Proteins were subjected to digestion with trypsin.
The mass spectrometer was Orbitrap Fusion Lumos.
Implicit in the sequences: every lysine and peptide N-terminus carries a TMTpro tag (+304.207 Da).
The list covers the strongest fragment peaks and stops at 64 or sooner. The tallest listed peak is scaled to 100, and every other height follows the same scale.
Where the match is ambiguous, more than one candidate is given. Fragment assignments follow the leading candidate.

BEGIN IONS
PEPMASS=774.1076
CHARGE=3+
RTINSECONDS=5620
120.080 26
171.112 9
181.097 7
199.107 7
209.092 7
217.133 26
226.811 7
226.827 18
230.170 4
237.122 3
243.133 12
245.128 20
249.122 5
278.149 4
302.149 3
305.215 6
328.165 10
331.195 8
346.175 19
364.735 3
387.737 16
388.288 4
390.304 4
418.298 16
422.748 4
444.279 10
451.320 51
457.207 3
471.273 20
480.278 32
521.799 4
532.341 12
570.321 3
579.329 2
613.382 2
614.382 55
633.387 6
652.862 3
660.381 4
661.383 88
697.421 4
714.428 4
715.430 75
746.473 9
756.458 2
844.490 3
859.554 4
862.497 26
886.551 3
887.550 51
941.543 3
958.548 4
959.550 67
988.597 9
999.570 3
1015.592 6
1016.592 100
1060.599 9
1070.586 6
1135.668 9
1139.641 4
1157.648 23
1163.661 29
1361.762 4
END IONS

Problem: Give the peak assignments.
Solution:
y1+: 451.320
y2+: 614.382
y3+: 715.430
y4+: 862.497
y5+: 959.550
y5++: 480.278
y6+: 1060.599
y7+: 1157.648
y7++: 579.329
y8++: 652.862
b1+: 418.298
b2+: 532.341
b3+: 661.383
b5+: 887.550
b6+: 1016.592
b7+: 1163.661
b9+: 1361.762
y3-H2O+: 697.421
y4-H2O+: 844.490
y4-H2O++: 422.748
y5-H2O+: 941.543
y5-H2O++: 471.273
y6-H2O++: 521.799
y7-H2O+: 1139.641
y7-H2O++: 570.321
b4-H2O+: 756.458
b6-NH3+: 999.570
a1+: 390.304
a3+: 633.387
a5+: 859.554
a6+: 988.597
a7+: 1135.668
int PT-CO: 171.112
int PT-H2O: 181.097
int PT: 199.107
int FP-CO: 217.133
int EL: 243.133
int FP: 245.128
int FT: 249.122
int FPT-H2O: 328.165
int FPT: 346.175
imm F: 120.080
intact tag: 305.215

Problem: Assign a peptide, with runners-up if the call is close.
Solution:
  LNELLEFPTPFTYK (99%)

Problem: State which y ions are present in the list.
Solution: y1, y2, y3, y4, y5, y6, y7 and y8.

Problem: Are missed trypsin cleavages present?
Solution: None were missed.

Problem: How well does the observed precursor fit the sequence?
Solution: -0.1 ppm, based on a calculated m/z of 774.1077.